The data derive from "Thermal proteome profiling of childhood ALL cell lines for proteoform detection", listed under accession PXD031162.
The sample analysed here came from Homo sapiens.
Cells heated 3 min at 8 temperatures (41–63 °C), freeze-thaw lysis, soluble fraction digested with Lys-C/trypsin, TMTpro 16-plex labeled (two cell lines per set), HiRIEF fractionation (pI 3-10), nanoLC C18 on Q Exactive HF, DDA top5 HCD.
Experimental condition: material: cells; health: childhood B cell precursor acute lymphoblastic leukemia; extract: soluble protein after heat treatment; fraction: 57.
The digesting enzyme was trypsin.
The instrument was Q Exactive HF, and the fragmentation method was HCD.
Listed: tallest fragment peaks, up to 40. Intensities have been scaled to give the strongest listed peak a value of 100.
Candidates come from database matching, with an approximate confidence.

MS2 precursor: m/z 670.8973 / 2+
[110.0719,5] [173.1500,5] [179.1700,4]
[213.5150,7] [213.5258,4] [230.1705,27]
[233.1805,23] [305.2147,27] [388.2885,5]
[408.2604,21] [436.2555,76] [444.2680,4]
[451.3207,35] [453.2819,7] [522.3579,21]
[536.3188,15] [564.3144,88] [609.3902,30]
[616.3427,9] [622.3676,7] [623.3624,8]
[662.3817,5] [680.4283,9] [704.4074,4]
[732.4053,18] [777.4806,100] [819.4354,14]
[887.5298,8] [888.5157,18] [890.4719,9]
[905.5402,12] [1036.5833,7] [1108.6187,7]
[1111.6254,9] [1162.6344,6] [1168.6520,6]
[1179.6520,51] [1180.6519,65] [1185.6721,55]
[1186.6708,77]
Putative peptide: (+304.21)-MQPASAK(+304.21) (99%)
Formula: C46[13C]14H103N11[15N]4O16S; Theoretical neutral mass: 1339.7779 Da; Precursor mass error: +1.6 ppm; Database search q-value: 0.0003; Stretches of unproven order: none
Interpreted peaks:
m/z 451.32: y1 +K(+304.21)
m/z 522.36: y2 +A
m/z 609.39: y3 +S
m/z 680.43: y4 +A
m/z 777.48: y5 +P
m/z 905.54: y6 +Q
m/z 436.26: b1 +(+304.21)-M
m/z 564.31: b2 +Q
m/z 732.41: b4 +PA
m/z 819.44: b5 +S
m/z 890.47: b6 +A
m/z 887.53: y6-18
m/z 888.52: y6-17
m/z 444.27: y6-18(2+)
m/z 408.26: a1
m/z 536.32: a2
m/z 704.41: a4
m/z 662.38: parent-17(2+)
m/z 305.21: whole tag